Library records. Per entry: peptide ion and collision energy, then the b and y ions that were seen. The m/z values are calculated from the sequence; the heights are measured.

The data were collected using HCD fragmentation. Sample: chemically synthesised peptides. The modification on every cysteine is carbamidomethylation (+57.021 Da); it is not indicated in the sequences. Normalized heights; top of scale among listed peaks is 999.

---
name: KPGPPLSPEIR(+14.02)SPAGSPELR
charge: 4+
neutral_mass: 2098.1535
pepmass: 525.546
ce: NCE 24
data:
- [226.155, 20, "b2+"]
- [239.145, 120, "b5++"]
- [257.653, 290, "y4++"]
- [288.203, 50, "y2+"]
- [295.687, 30, "b6++"]
- [301.169, 30, "y5++"]
- [339.203, 140, "b7++"]
- [380.229, 70, "b4+"]
- [387.729, 10, "b8++"]
- [417.246, 30, "y3+"]
- [452.250, 20, "b9++"]
- [474.928, 999, "y13+++"]
- [477.282, 20, "b5+"]
- [481.277, 30, "b14+++"]
- [500.284, 30, "b15+++"]
- [503.939, 170, "y14+++"]
- [514.298, 370, "y4+"]
- [529.295, 30, "b16+++"]
- [542.299, 30, "y10++"]
- [590.366, 230, "b6+"]
- [598.841, 120, "y11++"]
- [601.330, 10, "y5+"]
- [637.367, 20, "b12++"]
- [657.693, 10, "y19+++"]
- [658.352, 80, "y6+"]
- [663.362, 130, "y12++"]
- [677.398, 350, "b7+"]
- [711.889, 899, "y13++"]
- [721.412, 90, "b14++"]
- [749.922, 350, "b15++"]
- [755.405, 250, "y14++"]
- [793.438, 270, "b16++"]
- [811.947, 10, "y15++"]
- [860.473, 10, "y16++"]

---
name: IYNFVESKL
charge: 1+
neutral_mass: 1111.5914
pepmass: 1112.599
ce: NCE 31
data:
- [260.197, 90, "y2+"]
- [277.155, 240, "b2+"]
- [347.229, 160, "y3+"]
- [391.198, 999, "b3+"]
- [476.271, 250, "y4+"]
- [538.266, 480, "b4+"]
- [575.340, 150, "y5+"]
- [637.334, 150, "b5+"]
- [722.408, 90, "y6+"]
- [766.377, 130, "b6+"]
- [836.451, 120, "y7+"]
- [853.409, 110, "b7+"]
- [999.515, 130, "y8+"]

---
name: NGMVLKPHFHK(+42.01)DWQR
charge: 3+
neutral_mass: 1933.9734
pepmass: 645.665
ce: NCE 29
data:
- [172.072, 230, "b2+"]
- [175.119, 60, "y1+"]
- [303.112, 400, "b3+"]
- [402.181, 130, "b4+"]
- [456.228, 40, "y6++"]
- [489.257, 150, "y3+"]
- [529.762, 60, "y7++"]
- [598.291, 80, "y8++"]
- [646.818, 879, "y9++"]
- [710.865, 400, "y10++"]
- [767.407, 879, "y11++"]
- [774.389, 50, "y5+"]
- [816.942, 999, "y12++"]
- [882.462, 250, "y13++"]
- [910.972, 160, "y14++"]
- [911.448, 170, "y6+"]
- [1058.517, 70, "y7+"]
- [1292.628, 170, "y9+"]

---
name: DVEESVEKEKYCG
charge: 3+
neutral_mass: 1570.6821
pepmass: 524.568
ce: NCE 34
data:
- [215.103, 579, "b2+"]
- [236.070, 839, "y2+"]
- [392.687, 70, "y6++"]
- [399.133, 230, "y3+"]
- [457.208, 100, "y7++"]
- [506.742, 140, "y8++"]
- [527.228, 250, "y4+"]
- [550.258, 579, "y9++"]
- [614.779, 390, "y10++"]
- [656.271, 280, "y5+"]
- [679.301, 999, "y11++"]
- [784.366, 420, "y6+"]
- [913.408, 380, "y7+"]
- [1012.477, 80, "y8+"]
- [1099.509, 180, "y9+"]

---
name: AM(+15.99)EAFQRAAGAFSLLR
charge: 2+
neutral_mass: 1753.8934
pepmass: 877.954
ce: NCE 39
data:
- [175.119, 999, "y1+"]
- [219.080, 113, "b2+"]
- [288.203, 94, "y2+"]
- [348.122, 94, "b3+"]
- [401.287, 57, "y3+"]
- [488.319, 75, "y4+"]
- [531.314, 38, "y10++"]
- [595.344, 57, "y11++"]
- [635.388, 113, "y5+"]
- [668.878, 38, "y12++"]
- [704.396, 415, "y13++"]
- [706.425, 57, "y6+"]
- [763.446, 264, "y7+"]
- [768.918, 75, "y14++"]
- [834.483, 339, "y8+"]
- [905.520, 547, "y9+"]

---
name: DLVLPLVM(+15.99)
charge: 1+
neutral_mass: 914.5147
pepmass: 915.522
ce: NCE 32
data:
- [166.053, 80, "y1+"]
- [229.118, 250, "b2+"]
- [265.122, 400, "y2+"]
- [328.187, 390, "b3+"]
- [378.206, 50, "y3+"]
- [441.271, 50, "b4+"]
- [475.258, 999, "y4+"]
- [538.324, 90, "b5+"]
- [588.343, 100, "y5+"]
- [651.408, 20, "b6+"]

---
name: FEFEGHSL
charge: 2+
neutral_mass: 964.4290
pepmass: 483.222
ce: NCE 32
data:
- [110.071, 350, "H immonium"]
- [132.102, 60, "y1+"]
- [219.134, 80, "y2+"]
- [277.118, 999, "b2+"]
- [345.166, 60, "y6++"]
- [356.193, 400, "y3+"]
- [413.214, 519, "y4+"]
- [424.187, 30, "b3+"]
- [542.257, 360, "y5+"]
- [689.325, 999, "y6+"]
- [747.310, 10, "b6+"]
- [818.368, 270, "y7+"]

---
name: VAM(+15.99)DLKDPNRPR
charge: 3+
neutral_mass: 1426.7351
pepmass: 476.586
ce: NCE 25
data:
- [171.113, 60, "b2+"]
- [320.188, 999, "y5++"]
- [377.701, 10, "y6++"]
- [433.175, 20, "b4+"]
- [441.749, 40, "y7++"]
- [498.291, 50, "y8++"]
- [546.259, 10, "b5+"]
- [555.804, 140, "y9++"]
- [629.322, 230, "y10++"]
- [639.369, 30, "y5+"]
- [664.841, 160, "y11++"]
- [789.381, 250, "b7+"]

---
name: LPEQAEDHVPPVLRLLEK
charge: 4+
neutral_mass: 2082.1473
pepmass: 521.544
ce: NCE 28
data:
- [147.113, 54, "y1+"]
- [211.144, 54, "b2+"]
- [355.566, 54, "y9+++"]
- [434.275, 40, "y11+++"]
- [460.709, 230, "b8++"]
- [472.617, 54, "y12+++"]
- [484.319, 95, "y8++"]
- [510.243, 122, "b9++"]
- [532.845, 999, "y9++"]
- [539.310, 54, "y14+++"]
- [581.997, 54, "y15+++"]
- [582.379, 54, "y10++"]
- [625.011, 216, "y16+++"]
- [646.355, 27, "b17+++"]
- [650.909, 27, "y11++"]
- [657.362, 729, "y17+++"]
- [668.325, 13, "b6+"]
- [708.422, 13, "y12++"]
- [772.943, 13, "y13++"]
- [783.352, 40, "b7+"]
- [808.462, 27, "y14++"]
- [872.491, 27, "y15++"]
- [920.411, 54, "b8+"]
- [937.013, 13, "y16++"]
- [967.630, 40, "y8+"]
- [1019.479, 40, "b9+"]
- [1064.683, 95, "y9+"]

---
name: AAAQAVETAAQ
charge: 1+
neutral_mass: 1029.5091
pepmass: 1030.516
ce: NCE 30
data:
- [143.081, 90, "b2+"]
- [147.076, 170, "y1+"]
- [214.119, 180, "b3+"]
- [218.114, 170, "y2+"]
- [289.151, 70, "y3+"]
- [342.177, 629, "b4+"]
- [390.198, 100, "y4+"]
- [413.214, 999, "b5+"]
- [512.283, 599, "b6+"]
- [519.241, 80, "y5+"]
- [618.309, 50, "y6+"]
- [641.325, 230, "b7+"]
- [742.373, 280, "b8+"]
- [813.410, 220, "b9+"]
- [884.447, 60, "b10+"]

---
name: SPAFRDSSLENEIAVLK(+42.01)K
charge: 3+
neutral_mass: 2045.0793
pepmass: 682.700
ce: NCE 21
data:
- [147.113, 80, "y1+"]
- [185.092, 40, "b2+"]
- [256.129, 30, "b3+"]
- [317.218, 100, "y2+"]
- [357.250, 70, "y6++"]
- [424.698, 30, "b8++"]
- [430.302, 220, "y3+"]
- [478.792, 80, "y8++"]
- [481.241, 50, "b9++"]
- [529.371, 300, "y4+"]
- [543.314, 40, "y9++"]
- [545.762, 280, "b10++"]
- [599.856, 10, "y10++"]
- [600.408, 879, "y5+"]
- [602.783, 190, "b11++"]
- [667.305, 999, "b12++"]
- [674.326, 20, "b6+"]
- [713.492, 490, "y6+"]
- [723.847, 330, "b13++"]
- [759.365, 230, "b14++"]
- [761.358, 30, "b7+"]
- [808.899, 110, "b15++"]
- [822.452, 20, "y14++"]
- [842.535, 110, "y7+"]
- [848.390, 60, "b8+"]
- [865.441, 30, "b16++"]
- [895.986, 30, "y15++"]
- [931.505, 80, "y16++"]
- [950.494, 60, "b17++"]
- [956.578, 160, "y8+"]
- [961.474, 100, "b9+"]
- [1085.620, 50, "y9+"]
- [1090.516, 130, "b10+"]
- [1204.559, 30, "b11+"]
- [1333.602, 80, "b12+"]